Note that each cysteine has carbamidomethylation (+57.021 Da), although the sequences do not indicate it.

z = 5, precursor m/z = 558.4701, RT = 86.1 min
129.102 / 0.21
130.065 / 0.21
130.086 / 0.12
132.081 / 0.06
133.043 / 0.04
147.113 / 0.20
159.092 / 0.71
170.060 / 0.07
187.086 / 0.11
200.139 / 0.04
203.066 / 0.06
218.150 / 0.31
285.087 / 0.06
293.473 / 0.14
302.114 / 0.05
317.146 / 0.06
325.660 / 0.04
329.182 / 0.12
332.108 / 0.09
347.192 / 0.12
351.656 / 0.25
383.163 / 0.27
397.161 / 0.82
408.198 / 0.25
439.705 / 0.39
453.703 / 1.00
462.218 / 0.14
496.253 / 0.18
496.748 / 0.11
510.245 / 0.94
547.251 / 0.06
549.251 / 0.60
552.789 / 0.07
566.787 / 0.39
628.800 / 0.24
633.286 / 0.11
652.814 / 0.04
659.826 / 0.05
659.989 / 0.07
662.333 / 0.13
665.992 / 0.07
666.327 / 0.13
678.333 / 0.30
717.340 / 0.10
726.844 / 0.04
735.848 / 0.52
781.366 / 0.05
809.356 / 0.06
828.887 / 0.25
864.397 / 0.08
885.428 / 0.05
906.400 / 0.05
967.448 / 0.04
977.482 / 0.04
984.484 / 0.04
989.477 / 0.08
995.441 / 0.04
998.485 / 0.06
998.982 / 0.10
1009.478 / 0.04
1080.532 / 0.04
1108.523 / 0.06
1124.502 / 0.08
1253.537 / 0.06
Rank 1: HRSDHCILLWDVYRGSMLSDEAK
ID confidence: 99%
Modified residues: only the fixed ones; Molecular formula: C120H186N36O37S2; Matched intensity: 73%; Bonds covered: 15 of 22; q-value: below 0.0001; Protein match: GATOR complex protein MIOS isoform X1 (LOC113501837, A0A7E5WET2); Protein's organism: Trichoplusia ni; Neutral mass: 2787.314 Da
Annotated peaks: 147.113: y1+, 218.150: y2+, 347.192: y3+, 462.218: y4+, 549.251: y5+, 662.333: y6+, 628.800: y11++, 678.333: y12++, 735.848: y13++, 828.887: y14++, 885.428: y15++, 633.286: b5+, 317.146: b5++, 397.161: b6++, 906.400: b7+, 453.703: b7++, 510.245: b8++, 566.787: b9++, 659.826: b10++, 717.340: b11++, 998.485: b16++, 665.992: b16+++, 129.102: y1-H2O+, 130.086: y1-NH3+, 200.139: y2-H2O+, 329.182: y3-H2O+, 726.844: y13-H2O++, 989.477: b16-H2O++, 203.066: int SD, 302.114: int WD, 332.108: int SDE, 133.043: C(cam) immonium, 159.092: W immonium, 666.327: b16+++ iso1, 998.982: b16++ iso1

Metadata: The sample is from Trichoplusia ni. Sample details: strain: High Five cells; material: purified recombinant human UBR4/KCMF1/CALM1 complex with copurified insect proteins; extract: HisTrap affinity and size-exclusion purification. Digestion of the proteins employed trypsin. The measurements used Orbitrap Exploris 480 as the mass spectrometer and HCD for fragmentation.